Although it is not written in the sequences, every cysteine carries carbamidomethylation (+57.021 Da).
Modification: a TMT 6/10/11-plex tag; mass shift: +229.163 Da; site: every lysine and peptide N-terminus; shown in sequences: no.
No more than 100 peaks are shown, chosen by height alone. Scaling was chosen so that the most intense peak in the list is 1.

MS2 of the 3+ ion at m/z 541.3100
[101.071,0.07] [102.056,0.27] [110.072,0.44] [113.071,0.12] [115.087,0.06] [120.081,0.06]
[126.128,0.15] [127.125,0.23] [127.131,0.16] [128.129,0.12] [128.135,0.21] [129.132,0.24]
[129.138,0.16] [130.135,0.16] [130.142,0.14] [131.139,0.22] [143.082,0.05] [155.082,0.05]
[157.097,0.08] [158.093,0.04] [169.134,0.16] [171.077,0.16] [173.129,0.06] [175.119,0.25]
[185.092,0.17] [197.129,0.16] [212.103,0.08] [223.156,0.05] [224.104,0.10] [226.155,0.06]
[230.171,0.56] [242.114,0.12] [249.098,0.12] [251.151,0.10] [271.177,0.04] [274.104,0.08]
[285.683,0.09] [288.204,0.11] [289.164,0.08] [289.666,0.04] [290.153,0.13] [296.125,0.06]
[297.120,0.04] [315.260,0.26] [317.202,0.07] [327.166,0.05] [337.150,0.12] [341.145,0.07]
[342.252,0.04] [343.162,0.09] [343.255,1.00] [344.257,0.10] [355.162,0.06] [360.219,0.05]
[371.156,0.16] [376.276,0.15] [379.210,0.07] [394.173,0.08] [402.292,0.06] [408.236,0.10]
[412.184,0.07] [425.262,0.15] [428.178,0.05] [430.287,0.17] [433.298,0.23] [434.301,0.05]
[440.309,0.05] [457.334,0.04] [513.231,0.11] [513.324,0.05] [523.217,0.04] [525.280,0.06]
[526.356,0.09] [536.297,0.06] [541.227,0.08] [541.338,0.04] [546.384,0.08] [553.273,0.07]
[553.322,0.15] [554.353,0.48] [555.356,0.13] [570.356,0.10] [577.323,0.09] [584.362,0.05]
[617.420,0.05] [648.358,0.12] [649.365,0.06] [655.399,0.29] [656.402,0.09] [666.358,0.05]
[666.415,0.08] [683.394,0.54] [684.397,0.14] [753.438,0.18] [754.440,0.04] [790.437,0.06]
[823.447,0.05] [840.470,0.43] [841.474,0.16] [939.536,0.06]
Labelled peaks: [(101.07, "immonium Q"), (102.06, "immonium E"), (110.07, "immonium H"), (126.13, "reporter"), (127.13, "reporter"), (127.13, "reporter"), (128.13, "reporter"), (128.14, "reporter"), (129.13, "reporter"), (129.14, "reporter"), (130.14, "reporter"), (130.14, "reporter"), (131.14, "reporter"), (158.09, "y1-17"), (175.12, "y1"), (212.10, "internal PN"), (223.16, "internal HL-28"), (230.17, "intact tag"), (251.15, "internal HL"), (271.18, "y2-17"), (288.20, "y2"), (315.26, "a1"), (341.15, "internal PNE"), (343.16, "internal NEV"), (343.26, "b1"), (344.26, "b1 iso1"), (379.21, "internal LQH"), (408.24, "y3-17"), (425.26, "y3"), (440.31, "b2"), (526.36, "a3"), (536.30, "y4-17"), (553.32, "y4"), (554.35, "b3"), (555.36, "b3 iso1"), (655.40, "a4"), (656.40, "a4 iso1"), (683.39, "b4"), (684.40, "b4 iso1"), (753.44, "y6"), (754.44, "y6 iso1"), (823.45, "y7-17"), (840.47, "y7"), (841.47, "y7 iso1"), (939.54, "y8")]
Shortlist: {"LPNEVSSLQHLR": "90%"}
PTMs: only the fixed ones
Formula: C68[13C]4H121N20[15N]O21
Calculated mass: 1620.9150 Da
Precursor error: -4.2 ppm
Share of listed intensity explained: 65%
Bond coverage: 10 of 11
Protein match: Leucine-rich repeat-containing protein 20 (Lrrc20, Q8CI70)
Protein positions: 89-100
Protein's organism: Mus musculus

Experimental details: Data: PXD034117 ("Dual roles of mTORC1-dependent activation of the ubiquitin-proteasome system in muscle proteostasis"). organism=Mus musculus. Sample conditions: material: skeletal muscle. Proteolytic enzyme: trypsin. The measurements were made on Q Exactive HF.